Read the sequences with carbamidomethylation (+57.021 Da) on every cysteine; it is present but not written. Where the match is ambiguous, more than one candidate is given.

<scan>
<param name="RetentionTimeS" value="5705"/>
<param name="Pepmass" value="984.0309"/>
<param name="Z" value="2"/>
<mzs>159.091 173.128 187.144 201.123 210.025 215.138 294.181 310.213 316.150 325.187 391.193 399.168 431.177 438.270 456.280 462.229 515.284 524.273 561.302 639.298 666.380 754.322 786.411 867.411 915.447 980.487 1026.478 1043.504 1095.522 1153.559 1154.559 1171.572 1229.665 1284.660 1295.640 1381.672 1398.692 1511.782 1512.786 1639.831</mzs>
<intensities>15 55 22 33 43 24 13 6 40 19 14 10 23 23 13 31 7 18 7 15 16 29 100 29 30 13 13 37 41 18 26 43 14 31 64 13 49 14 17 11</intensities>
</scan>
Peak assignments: [(391.193, "y3+ +TDR"), (462.229, "y4+ +A"), (561.302, "y5+ +V"), (786.411, "y7+ +PQ"), (915.447, "y8+ +E"), (1043.504, "y9+ +Q"), (1171.572, "y10+ +Q"), (1284.660, "y11+ +L"), (1398.692, "y12+ +N"), (1511.782, "y13+ +L"), (1639.831, "y15+ +GA"), (215.138, "b2+ +TL"), (456.280, "b5+ +LGA"), (1026.478, "y9-NH3+"), (1153.559, "y10-H2O+"), (1154.559, "y10-NH3+"), (1381.672, "y12-NH3+"), (310.213, "b3-H2O+"), (438.270, "b5-H2O+"), (666.380, "b7-NH3+"), (187.144, "a2+"), (325.187, "internal PQV"), (1512.786, "y13+ iso1")]
Sequences that fit: {"TLLGALNLQQEPQVATDR": 0.99}
Elemental formula: C84H143N25O29
Protein match: Dorsalin-1 (LOC106568506, A0A1S3LUZ4)
Organism: Salmo salar
Measured neutral mass: 1966.047 Da
Order not fixed by the main ion series: T1-L2, G4-A5, P12-Q13, T16-R18

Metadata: Material from Salmo salar was analysed. Conditions of this sample: material: blood plasma. Protease: trypsin. Instrument = Q Exactive.